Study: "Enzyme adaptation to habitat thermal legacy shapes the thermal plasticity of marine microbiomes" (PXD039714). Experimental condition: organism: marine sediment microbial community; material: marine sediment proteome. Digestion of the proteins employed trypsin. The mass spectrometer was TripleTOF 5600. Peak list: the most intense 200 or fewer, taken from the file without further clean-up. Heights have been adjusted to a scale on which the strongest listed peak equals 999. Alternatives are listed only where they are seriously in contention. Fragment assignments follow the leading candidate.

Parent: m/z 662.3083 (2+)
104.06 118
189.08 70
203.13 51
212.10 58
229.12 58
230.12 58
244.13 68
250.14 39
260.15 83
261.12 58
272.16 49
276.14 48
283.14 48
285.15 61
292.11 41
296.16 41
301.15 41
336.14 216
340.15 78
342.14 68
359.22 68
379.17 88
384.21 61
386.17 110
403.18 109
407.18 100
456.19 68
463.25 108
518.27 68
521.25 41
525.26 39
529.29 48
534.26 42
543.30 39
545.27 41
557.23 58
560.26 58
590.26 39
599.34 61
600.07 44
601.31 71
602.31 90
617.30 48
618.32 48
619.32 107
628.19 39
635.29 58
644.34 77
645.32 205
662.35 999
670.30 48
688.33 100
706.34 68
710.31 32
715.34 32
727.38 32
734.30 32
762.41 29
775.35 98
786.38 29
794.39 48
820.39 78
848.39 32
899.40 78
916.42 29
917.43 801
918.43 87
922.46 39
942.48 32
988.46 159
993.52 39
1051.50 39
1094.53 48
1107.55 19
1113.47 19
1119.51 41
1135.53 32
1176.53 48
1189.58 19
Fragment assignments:
463.25  y4
706.34  y6 +QD
820.39  y7 +N
917.43  y8 +P
988.46  y9 +A
1119.51  y10 +M
560.26  y10^2+
1176.53  y11 +G
336.14  b3 +FGM
407.18  b4 +A
688.33  y6-18
104.06  M immonium
918.43  y8 13C
Proposed sequence: FGMAPNQDTNTK (90%)
Modifications: none
Molecular formula: C55H86N16O20S
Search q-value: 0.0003
Precursor neutral mass: 1322.602 Da
Order not shown by the fragments: Q7-D8, T9-K12